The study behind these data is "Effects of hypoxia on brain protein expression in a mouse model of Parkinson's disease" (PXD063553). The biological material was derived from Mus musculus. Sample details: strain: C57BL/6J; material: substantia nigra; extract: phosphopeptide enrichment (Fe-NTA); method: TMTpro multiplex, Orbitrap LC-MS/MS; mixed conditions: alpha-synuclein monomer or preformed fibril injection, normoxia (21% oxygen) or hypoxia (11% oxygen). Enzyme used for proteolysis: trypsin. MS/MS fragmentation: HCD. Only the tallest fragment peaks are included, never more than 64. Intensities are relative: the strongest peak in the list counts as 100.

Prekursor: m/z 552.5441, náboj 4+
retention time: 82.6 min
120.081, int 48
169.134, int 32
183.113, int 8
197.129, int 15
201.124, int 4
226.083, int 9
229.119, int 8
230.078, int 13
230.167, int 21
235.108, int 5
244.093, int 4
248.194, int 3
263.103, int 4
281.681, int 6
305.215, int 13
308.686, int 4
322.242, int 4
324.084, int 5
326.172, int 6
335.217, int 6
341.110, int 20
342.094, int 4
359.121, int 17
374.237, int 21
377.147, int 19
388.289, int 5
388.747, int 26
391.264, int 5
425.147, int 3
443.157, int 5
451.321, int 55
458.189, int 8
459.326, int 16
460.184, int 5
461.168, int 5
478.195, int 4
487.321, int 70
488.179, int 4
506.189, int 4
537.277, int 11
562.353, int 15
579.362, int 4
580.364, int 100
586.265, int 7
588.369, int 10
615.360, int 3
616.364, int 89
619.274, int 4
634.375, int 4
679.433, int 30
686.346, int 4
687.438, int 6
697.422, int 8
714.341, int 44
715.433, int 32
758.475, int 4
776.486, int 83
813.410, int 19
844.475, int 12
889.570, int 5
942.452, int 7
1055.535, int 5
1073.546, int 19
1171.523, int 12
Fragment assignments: 580.364 y2, 616.364 b3-H3PO4, 776.486 y4, 487.321 b2-H3PO4, 451.321 y1, 120.081 F immonium, 714.341 b3, 169.134 int PV-CO, 715.433 b4-H3PO4, 679.433 y3, 388.747 y4^2, 341.110 int END-H2O, 1073.546 b7-H3PO4, 377.147 int NDF, 813.410 b4, 359.121 int END, 562.353 y2-H2O, 197.129 int PV, 230.078 int ND, 305.215 tag ion, 844.475 b5-H3PO4, 1171.523 b7, 226.083 int EN-H2O, 229.119 int EV, 458.189 int VEND, 942.452 b5, 281.681 y2-H2O^2, 326.172 int PVE, 889.570 y5, 235.108 int DF-CO, 506.189 int ENDF, 201.124 int EV-CO, 263.103 int DF, 244.093 int EN, 686.346 a3, 758.475 y4-H2O
Ranked matches:
* [+304.2071]-S[+79.9663]IEVENDFLPVEK[+304.2071] (confidence 99%)
Modified residues: a TMTpro tag on the N-terminus, phosphorylation on S1 and a TMTpro tag on K13
Elemental formula: C84[13C]14H158N17[15N]4O33P
Precursor error: +2.4 ppm
Intensity explained: 82%
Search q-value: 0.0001
Taxon: Mus musculus